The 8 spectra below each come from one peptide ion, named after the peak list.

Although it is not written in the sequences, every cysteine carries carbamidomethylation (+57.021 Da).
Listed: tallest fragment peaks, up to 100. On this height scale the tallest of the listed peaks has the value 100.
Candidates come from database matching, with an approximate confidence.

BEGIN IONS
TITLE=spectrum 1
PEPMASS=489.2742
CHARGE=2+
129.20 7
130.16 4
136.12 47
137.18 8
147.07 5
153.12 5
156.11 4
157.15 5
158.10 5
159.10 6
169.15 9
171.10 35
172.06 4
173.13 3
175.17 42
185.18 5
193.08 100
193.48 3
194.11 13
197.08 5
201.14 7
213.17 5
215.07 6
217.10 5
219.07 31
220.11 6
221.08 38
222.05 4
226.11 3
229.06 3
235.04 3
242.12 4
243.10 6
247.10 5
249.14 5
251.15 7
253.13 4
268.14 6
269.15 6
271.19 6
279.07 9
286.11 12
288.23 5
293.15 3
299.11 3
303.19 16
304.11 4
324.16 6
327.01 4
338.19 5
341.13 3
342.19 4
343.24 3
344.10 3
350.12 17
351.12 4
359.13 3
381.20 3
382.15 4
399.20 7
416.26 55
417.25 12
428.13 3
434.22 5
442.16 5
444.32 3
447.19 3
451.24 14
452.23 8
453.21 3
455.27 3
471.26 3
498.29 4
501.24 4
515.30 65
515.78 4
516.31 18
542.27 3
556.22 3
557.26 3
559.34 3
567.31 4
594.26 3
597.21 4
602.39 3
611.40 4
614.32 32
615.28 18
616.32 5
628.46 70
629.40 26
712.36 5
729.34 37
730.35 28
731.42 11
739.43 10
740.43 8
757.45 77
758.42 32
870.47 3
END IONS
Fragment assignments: y1 +R = 175.17, y2 +Q = 303.19, y3 +L = 416.26, y4 +V = 515.30, y5 +L = 628.46, y6 +E = 757.45, b2 +GY = 221.08, b3 +E = 350.12, y1-H2O = 157.15, y1-NH3 = 158.10, y2-NH3 = 286.11, y3-NH3 = 399.20, y4-NH3 = 498.29, y5-NH3 = 611.40, y6-H2O = 739.43, a2 = 193.08, imm. Y = 136.12, b3 isotope = 351.12, y3 isotope = 417.25, y5 isotope = 629.40, y6 isotope = 758.42
Top hit: GYELVLQR, 99%
PTMs: none
Source protein: Tetratricopeptide TPR_2 (Tery_2395, Q112G1)
Species: Trichodesmium erythraeum

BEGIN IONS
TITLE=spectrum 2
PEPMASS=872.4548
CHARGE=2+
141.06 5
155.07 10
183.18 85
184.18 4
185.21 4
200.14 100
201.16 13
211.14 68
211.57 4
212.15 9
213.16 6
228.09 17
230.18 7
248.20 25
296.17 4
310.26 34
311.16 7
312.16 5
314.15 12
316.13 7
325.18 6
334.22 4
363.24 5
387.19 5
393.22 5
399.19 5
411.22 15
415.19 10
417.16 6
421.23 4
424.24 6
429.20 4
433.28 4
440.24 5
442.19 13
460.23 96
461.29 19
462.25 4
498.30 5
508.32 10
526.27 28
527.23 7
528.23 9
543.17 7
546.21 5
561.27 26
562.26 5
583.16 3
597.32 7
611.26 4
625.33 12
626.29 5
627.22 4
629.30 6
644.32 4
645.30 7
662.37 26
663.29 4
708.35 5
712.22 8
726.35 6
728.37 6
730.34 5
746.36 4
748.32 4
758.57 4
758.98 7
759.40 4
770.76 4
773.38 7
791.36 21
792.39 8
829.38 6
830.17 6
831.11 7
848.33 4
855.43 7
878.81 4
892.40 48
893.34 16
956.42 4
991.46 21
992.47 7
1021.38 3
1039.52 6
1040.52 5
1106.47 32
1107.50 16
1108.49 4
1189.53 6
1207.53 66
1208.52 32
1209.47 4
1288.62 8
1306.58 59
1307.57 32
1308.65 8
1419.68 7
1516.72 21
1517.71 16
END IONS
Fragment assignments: y2 +TK = 248.20, y3 +D = 363.24, y4 +P = 460.23, y5 +T = 561.27, y6 +T = 662.37, y7 +E = 791.36, y8 +T = 892.40, y9 +V = 991.46, y10 +D = 1106.47, y11 +T = 1207.53, y12 +V = 1306.58, y13 +I = 1419.68, y14 +P = 1516.72, y14^2 = 758.98, b2 +NI = 228.09, b3 +P = 325.18, y2-H2O = 230.18, y4-H2O = 442.19, y5-H2O = 543.17, y6-H2O = 644.32, y7-H2O = 773.38, y11-H2O = 1189.53, y12-H2O = 1288.62, b2-NH3 = 211.14, b4-NH3 = 421.23, a2 = 200.14, y4 isotope = 461.29, y5 isotope = 562.26, y6 isotope = 663.29, y7 isotope = 792.39, y8 isotope = 893.34, y9 isotope = 992.47, y10 isotope = 1107.50, y11 isotope = 1208.52, y12 isotope = 1307.57, y14 isotope = 1517.71
Top hit: NIPIVTDVTETTPDTK, 99%
PTMs: none
Source protein: Sulfite reductase [ferredoxin] (Tery_3544, Q10YP3)
Species: Trichodesmium erythraeum

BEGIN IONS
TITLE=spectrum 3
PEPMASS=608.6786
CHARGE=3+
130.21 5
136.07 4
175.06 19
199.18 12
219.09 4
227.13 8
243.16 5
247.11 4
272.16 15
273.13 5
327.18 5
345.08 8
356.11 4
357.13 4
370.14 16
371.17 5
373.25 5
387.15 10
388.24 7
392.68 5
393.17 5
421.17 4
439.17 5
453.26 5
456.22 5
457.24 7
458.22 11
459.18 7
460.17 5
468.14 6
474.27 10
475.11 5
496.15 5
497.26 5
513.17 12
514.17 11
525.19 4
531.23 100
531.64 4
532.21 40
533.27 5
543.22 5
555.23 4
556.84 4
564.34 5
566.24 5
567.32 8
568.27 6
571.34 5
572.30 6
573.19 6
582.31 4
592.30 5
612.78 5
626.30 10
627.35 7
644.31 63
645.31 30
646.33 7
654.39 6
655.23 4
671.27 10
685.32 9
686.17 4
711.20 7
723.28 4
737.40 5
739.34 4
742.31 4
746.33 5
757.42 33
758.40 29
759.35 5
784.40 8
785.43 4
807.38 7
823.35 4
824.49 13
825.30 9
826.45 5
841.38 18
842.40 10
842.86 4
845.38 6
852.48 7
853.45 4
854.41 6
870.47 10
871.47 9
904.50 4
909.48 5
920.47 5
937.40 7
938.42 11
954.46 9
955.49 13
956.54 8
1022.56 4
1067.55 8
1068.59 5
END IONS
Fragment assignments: y1 +R = 175.06, y3 +PD = 387.15, y4 +S = 474.27, y5 +G = 531.23, y6 +L = 644.31, y7 +I = 757.42, y8 +L = 870.47, b4 = 458.22, b5 +L = 571.34, b6 +N = 685.32, b7 +V = 784.40, b8 +G = 841.38, b9 +L = 954.46, b10 +L = 1067.55, y2-H2O = 272.16, y3-NH3 = 370.14, y4-H2O = 456.22, y5-H2O = 513.17, y6-H2O = 626.30, y3-NH3 isotope = 371.17, y6 isotope = 645.31, b6 isotope = 686.17, b7 isotope = 785.43, b8 isotope = 842.40, b10 isotope = 1068.59
Top hit: ISQELNVGLLILGSPDR, 99%
PTMs: none
Source protein: UspA (Tery_4503, Q10W85)
Species: Trichodesmium erythraeum

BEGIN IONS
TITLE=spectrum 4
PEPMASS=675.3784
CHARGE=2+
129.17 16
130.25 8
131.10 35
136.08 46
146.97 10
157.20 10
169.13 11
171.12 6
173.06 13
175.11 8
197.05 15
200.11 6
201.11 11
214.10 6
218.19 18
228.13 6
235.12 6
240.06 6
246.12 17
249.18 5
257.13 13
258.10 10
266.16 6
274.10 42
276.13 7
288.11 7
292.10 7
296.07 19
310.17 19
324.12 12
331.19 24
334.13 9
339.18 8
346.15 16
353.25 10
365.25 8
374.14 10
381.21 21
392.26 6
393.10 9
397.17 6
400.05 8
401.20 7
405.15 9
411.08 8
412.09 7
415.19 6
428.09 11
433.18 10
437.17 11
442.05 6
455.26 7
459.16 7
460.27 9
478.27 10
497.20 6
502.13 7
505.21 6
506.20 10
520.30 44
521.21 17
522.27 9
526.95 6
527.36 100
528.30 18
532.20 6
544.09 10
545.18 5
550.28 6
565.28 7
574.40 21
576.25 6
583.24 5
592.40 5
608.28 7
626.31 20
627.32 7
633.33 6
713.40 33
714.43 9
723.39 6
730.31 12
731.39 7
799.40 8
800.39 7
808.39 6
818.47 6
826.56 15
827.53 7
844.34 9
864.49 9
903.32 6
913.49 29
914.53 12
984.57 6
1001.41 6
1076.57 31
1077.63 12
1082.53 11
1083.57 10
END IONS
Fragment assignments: y1 +K = 146.97, y2 +A = 218.19, y3 +I = 331.19, y5 +PV = 527.36, y6 +V = 626.31, y7 +S = 713.40, y8 +L = 826.56, y9 +S = 913.49, y10 +Y = 1076.57, b2 +LC = 274.10, b3 +Y = 437.17, y2-H2O = 200.11, y2-NH3 = 201.11, y8-H2O = 808.39, b4-H2O = 506.20, b9-H2O = 1001.41, a2 = 246.12, imm. Y = 136.08, y5 isotope = 528.30, y6 isotope = 627.32, y7 isotope = 714.43, y8 isotope = 827.53, y9 isotope = 914.53, y10 isotope = 1077.63
Top hit: LCYSLSVPVIAK, 99%
PTMs: only the fixed ones
Source protein: Isopentenyl-diphosphate delta-isomerase (fni, Q115F6)
Species: Trichodesmium erythraeum

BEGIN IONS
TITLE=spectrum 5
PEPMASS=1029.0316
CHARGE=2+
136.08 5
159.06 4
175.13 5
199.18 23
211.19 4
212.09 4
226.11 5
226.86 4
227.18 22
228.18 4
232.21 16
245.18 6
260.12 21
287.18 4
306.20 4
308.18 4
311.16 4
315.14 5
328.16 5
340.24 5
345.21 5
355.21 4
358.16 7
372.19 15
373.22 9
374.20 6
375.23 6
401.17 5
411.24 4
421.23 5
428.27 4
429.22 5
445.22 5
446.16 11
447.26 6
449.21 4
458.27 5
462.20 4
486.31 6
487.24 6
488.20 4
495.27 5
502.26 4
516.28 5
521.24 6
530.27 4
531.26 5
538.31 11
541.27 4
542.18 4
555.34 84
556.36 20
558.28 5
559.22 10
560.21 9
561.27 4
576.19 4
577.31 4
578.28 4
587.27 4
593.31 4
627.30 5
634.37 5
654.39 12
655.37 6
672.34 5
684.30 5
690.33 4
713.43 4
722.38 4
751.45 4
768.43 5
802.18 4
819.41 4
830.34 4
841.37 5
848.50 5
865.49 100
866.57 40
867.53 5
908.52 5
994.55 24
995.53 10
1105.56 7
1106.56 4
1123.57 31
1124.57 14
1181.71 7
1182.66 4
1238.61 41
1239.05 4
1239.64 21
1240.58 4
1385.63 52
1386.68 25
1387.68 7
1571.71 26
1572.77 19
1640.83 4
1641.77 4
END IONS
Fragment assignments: y1 +R = 175.13, y2 +G = 232.21, y3 +L = 345.21, y5 +PL = 555.34, y6 +V = 654.39, y7 +N = 768.43, y8 +P = 865.49, y9 +E = 994.55, y10 +E = 1123.57, y11 +D = 1238.61, y12 +F = 1385.63, y13 +W = 1571.71, b2 +II = 227.18, b3 +M = 358.16, b4 +Q = 486.31, b5 +W = 672.34, b6 +F = 819.41, y3-NH3 = 328.16, y5-NH3 = 538.31, y7-NH3 = 751.45, y8-NH3 = 848.50, y10-H2O = 1105.56, b3-H2O = 340.24, a2 = 199.18, imm. W = 159.06, y5 isotope = 556.36, y8 isotope = 866.57, y9 isotope = 995.53, y10 isotope = 1124.57, y12 isotope = 1386.68, y13 isotope = 1572.77
Top hit: IIMQWFDEEPNVPLLGR, 99%
PTMs: none
Source protein: RuBisCO accumulation factor 1 (raf1, Q10XM9)
Species: Trichodesmium erythraeum

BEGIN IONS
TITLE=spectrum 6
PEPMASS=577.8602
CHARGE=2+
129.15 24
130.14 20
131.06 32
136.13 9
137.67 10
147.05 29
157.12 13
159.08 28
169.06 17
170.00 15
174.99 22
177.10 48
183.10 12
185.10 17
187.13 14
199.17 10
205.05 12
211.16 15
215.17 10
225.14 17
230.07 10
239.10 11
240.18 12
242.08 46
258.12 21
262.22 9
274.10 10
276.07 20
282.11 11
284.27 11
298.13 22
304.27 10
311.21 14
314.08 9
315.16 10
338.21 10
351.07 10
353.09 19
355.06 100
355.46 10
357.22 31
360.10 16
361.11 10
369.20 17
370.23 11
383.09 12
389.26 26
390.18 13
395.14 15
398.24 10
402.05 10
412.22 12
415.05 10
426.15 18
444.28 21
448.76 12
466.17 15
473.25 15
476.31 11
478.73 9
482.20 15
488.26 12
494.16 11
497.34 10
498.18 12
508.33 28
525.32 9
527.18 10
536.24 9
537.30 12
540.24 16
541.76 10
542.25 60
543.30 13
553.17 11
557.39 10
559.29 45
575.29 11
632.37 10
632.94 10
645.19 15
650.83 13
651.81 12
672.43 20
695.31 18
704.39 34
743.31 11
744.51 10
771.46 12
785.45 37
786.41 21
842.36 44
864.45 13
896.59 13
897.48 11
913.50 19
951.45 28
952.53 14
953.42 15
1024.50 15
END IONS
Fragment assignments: y1 +K = 147.05, y2 +E = 276.07, y3 +L = 389.26, y4 +V = 488.26, y5 +A = 559.29, y6 +L = 672.43, y7 +I = 785.45, y8 +Q = 913.50, b2 +LQ = 242.08, y2-H2O = 258.12, y5-NH3 = 542.25, y9-NH3 = 1024.50, b2-NH3 = 225.14, b3-NH3 = 353.09, b4-NH3 = 466.17, y5-NH3 isotope = 543.30, y7 isotope = 786.41
Top hit: LQQILAVLEK, 99%
PTMs: none
Source protein: DNA repair protein RadA (radA, Q117H9)
Species: Trichodesmium erythraeum

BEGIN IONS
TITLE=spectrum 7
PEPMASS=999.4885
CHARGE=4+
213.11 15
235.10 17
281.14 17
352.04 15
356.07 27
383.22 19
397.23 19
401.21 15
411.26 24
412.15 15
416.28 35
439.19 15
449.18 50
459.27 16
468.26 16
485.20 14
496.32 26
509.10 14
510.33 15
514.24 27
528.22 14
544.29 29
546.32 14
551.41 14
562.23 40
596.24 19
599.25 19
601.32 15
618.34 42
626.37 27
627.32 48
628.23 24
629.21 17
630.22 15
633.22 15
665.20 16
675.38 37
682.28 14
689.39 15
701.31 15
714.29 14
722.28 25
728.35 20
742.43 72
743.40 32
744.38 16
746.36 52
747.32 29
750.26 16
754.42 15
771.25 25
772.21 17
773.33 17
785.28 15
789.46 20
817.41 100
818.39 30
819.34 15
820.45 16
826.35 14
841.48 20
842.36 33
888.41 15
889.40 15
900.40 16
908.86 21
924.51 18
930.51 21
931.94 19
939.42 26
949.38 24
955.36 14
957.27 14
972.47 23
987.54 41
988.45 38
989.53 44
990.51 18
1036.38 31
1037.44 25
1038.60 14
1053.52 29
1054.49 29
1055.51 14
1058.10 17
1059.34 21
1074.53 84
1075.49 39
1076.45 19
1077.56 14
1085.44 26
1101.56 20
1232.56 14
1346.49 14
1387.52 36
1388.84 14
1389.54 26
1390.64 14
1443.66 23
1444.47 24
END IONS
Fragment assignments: y3 +IQR = 416.28, y5 +SD = 618.34, y6 +Q = 746.36, y7 +A = 817.41, y8 +L = 930.51, y9 +G = 987.54, y10 +S = 1074.53, y12 +SA = 1232.56, y14 +PN = 1443.66, b2 +SF = 235.10, b4 +VD = 449.18, b5 +I = 562.23, b6 +I = 675.38, y4-NH3 = 514.24, y5-NH3 = 601.32, y6-H2O = 728.35, b5-H2O = 544.29, y6 isotope = 747.32, y7 isotope = 818.39, y10 isotope = 1075.49, y14 isotope = 1444.47
Top hit: SFVDIILNQQNTQANTDSTTVSSSPNSASGLAQSDIQR, 90%
PTMs: none
Source protein: Uncharacterized protein (Tery_2890, Q110L4)
Species: Trichodesmium erythraeum

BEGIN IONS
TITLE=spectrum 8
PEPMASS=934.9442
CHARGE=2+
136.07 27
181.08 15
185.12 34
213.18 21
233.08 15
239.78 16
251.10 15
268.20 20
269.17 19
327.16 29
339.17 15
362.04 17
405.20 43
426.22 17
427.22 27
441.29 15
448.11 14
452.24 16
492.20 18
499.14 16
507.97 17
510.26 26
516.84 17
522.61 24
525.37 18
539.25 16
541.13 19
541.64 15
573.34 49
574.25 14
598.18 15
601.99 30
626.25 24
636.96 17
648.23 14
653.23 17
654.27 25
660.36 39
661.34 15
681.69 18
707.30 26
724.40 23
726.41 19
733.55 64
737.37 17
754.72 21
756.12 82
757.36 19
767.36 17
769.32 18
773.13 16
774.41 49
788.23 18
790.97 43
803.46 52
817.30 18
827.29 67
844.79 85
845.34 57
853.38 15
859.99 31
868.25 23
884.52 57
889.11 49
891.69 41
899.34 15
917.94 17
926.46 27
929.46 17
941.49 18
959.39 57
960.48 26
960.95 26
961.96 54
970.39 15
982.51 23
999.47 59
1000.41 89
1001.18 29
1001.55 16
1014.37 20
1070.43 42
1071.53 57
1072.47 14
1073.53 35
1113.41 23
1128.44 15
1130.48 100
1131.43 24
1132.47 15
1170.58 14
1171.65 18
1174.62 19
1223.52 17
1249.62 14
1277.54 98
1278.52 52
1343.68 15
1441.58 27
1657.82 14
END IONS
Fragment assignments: y3 +TER = 405.20, y5 +PA = 573.34, y6 +S = 660.36, y7 +N = 774.41, y8 +A = 845.34, y9 +N = 959.39, y10 +N = 1073.53, y11 +G = 1130.48, y12 +F = 1277.54, b2 +LV = 213.18, a2 = 185.12, imm. Y = 136.07, y6 isotope = 661.34, y9 isotope = 960.48, y11 isotope = 1131.43, y12 isotope = 1278.52
Top hit: LVYSEFGNNANSPATER, 99%
PTMs: none
Source protein: Translation initiation factor 1 (EIF-1/SUI1) (Tery_3343, Q10Z78)
Species: Trichodesmium erythraeum

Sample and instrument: Origin (species): Trichodesmium erythraeum IMS101. Sample conditions: strain: IMS101. Digestion enzyme: trypsin. These spectra were measured on Orbitrap Fusion. The fragment scans are low resolution (about ±0.5 m/z).